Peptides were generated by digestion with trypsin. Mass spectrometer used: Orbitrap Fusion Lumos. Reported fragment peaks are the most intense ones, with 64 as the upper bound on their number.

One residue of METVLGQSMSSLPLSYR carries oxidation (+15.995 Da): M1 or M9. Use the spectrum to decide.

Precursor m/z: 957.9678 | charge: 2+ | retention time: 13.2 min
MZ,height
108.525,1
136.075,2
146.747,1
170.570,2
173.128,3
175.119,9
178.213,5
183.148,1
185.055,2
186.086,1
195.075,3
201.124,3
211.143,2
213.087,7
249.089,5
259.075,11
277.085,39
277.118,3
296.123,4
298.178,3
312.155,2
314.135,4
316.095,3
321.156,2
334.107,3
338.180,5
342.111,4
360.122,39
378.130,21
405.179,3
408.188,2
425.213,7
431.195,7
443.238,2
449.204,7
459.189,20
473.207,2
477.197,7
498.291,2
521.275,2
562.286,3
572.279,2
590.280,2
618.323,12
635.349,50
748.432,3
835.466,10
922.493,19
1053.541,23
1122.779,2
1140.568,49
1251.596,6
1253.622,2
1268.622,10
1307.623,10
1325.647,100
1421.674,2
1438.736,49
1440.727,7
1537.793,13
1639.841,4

y_10 at 1140.568, y_12 at 1325.647 and y_13 at 1438.736 can be explained by M1 but not by M9. M[Oxidation]ETVLGQSMSSLPLSYR, with M1 as the site.

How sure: confident, 99%
Explained peaks:
mz,ion
136.075,imm. Y
173.128,int TV-CO
175.119,y_1
183.148,int LP-CO
186.086,int GQ
201.124,int TV
211.143,int LP
213.087,b_2-CH4SO
249.089,a_2
259.075,b_2-H2O
277.085,b_2
298.178,int SLP
314.135,b_3-CH4SO
321.156,y_2-NH3
338.180,y_2
360.122,b_3-H2O
378.130,b_3
408.188,y_3-NH3
425.213,y_3
449.204,a_4
459.189,b_4-H2O
477.197,b_4
521.275,y_4-NH3
562.286,a_5
572.279,b_5-H2O
590.280,b_5
618.323,y_5-NH3
635.349,y_5
748.432,y_6
835.466,y_7
922.493,y_8
1053.541,y_9
1140.568,y_10
1251.596,y_11-NH3
1268.622,y_11
1307.623,y_12-H2O
1325.647,y_12
1438.736,y_13
1537.793,y_14